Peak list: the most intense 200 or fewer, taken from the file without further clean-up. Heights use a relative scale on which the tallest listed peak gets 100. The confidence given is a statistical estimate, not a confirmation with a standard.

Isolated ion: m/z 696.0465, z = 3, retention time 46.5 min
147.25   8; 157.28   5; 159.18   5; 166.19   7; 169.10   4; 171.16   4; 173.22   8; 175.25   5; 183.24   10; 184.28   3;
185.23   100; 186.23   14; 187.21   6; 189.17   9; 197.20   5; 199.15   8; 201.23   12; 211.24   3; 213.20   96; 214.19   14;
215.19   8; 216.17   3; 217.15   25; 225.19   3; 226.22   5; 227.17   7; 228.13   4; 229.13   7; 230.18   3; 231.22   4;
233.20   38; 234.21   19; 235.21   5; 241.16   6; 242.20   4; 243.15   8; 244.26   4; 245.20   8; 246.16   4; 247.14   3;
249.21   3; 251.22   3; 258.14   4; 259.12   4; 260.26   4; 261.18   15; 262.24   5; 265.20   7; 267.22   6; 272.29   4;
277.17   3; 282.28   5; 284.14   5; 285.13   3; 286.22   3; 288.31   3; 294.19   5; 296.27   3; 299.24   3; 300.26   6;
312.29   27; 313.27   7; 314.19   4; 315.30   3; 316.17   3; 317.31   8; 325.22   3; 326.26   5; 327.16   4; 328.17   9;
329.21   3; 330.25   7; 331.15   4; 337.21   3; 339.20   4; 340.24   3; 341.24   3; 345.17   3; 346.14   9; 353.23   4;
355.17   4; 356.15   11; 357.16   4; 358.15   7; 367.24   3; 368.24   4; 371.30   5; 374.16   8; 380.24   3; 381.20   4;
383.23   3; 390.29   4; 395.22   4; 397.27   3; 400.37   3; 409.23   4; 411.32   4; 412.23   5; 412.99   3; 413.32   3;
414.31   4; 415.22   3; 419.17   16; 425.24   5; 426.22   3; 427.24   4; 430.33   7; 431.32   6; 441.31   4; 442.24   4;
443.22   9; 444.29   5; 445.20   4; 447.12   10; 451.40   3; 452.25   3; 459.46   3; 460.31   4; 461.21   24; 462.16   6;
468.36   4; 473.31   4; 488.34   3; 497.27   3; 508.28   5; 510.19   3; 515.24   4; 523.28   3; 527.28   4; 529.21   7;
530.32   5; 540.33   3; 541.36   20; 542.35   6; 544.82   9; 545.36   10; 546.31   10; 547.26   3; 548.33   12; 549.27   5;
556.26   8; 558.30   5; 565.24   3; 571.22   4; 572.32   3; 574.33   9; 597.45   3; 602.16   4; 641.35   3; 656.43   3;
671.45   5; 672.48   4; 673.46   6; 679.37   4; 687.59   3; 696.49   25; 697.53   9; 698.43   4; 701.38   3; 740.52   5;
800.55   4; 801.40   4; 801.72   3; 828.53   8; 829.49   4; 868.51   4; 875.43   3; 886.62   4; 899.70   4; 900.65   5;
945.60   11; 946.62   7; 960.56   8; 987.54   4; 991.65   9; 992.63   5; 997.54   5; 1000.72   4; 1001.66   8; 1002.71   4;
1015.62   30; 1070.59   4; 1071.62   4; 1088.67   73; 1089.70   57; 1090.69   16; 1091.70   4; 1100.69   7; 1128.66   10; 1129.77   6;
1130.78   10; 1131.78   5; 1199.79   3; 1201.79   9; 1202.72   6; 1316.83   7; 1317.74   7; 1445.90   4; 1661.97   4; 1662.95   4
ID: VLVISEEDLPYMRPPLSK
Certainty: confident, 98%
Not ruled out: none
Elemental formula: C95H156N22O28S | Theoretical neutral mass: 2085.1180 Da | Mass error: -0.2 ppm | Intensity explained: 33% | Bonds covered: 11 of 17 | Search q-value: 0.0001 | Source protein: Apoptosis-inducing factor 1, mitochondrial (LOC412212, A0A7M7GQU6) | Residues: 201-218 | Taxon: Apis mellifera | Measured neutral mass: 2085.118 Da
Peaks accounted for: 147.25 [y1]; 185.23 [a2]; 213.20 [b2]; 217.15 [y2-17]; 234.21 [y2]; 312.29 [b3]; 541.36 [y5]; 542.35 [y5 iso1]; 544.82 [y9^2]; 548.33 [b10^2]; 641.35 [b6]; 828.53 [y7]; 829.49 [y7 iso1]; 991.65 [y8]; 992.63 [y8 iso1]; 1088.67 [y9]; 1089.70 [y9 iso1]; 1201.79 [y10]; 1202.72 [y10 iso1]; 1316.83 [y11]; 1317.74 [y11 iso1]

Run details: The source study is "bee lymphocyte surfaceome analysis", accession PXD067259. The sample was prepared from Apis mellifera. Hemolymph hemocytes pelleted, washed with EDTA-DPBS or EDTA-ABC, cell-surface shaving with trypsin 1 h at 37°C, supernatant further digested 16 h, Omix tip cleanup; nano LC (uPAC column) on Orbitrap Exploris 240, 60 min DDA shotgun. The sample was digested using trypsin. The peptide ions were fragmented by HCD; the mass spectrometer was Orbitrap Exploris 240. Fragments were measured at unit resolution, so match them within 0.5 m/z.